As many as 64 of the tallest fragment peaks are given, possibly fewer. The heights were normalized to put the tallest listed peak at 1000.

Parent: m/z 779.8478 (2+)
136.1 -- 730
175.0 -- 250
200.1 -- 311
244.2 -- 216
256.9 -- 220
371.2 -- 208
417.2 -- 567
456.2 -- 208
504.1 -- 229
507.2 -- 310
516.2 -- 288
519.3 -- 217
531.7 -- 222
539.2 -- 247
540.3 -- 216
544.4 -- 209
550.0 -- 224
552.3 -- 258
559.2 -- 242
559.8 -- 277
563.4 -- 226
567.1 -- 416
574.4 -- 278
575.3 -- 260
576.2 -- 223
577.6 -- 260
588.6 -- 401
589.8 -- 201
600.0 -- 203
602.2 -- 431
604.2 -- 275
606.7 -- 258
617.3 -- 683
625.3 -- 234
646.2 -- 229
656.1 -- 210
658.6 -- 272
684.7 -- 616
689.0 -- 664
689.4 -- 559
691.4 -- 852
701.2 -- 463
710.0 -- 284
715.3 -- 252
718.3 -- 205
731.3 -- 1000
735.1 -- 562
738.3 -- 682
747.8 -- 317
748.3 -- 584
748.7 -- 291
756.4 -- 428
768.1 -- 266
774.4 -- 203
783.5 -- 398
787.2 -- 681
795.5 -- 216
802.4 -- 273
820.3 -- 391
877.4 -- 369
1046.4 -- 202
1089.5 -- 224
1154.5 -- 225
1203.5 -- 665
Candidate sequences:
1. YQNEM(ox)EMTVIER [high, 99%]
Modifications: oxidation on M5; Formula: C64H103N17O24S2; Calculated mass: 1557.6803 Da; Precursor error: +0.5 ppm; Explained intensity: 12%; Cleavages seen: 6 of 11; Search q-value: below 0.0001; Source protein: Heavy-metal chelation domain-containing protein (Tery_4584, Q10W14); Protein positions: 144-155; Order not fixed by the main ion series: Y1-M5, I10-E11
Marked peaks: y(1)+ at 175.0; y(3)+ at 417.2; y(4)+ at 516.2; y(5)+ at 617.3; y(6)+ at 748.3; y(7)+ at 877.4

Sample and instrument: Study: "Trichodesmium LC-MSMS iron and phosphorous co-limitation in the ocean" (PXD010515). Biological source: Trichodesmium erythraeum IMS101. The sample: strain: IMS101. Enzymatic digestion was performed using trypsin. The experiment used Orbitrap Fusion as its mass spectrometer. Fragments were measured at unit resolution, so match them within 0.5 m/z.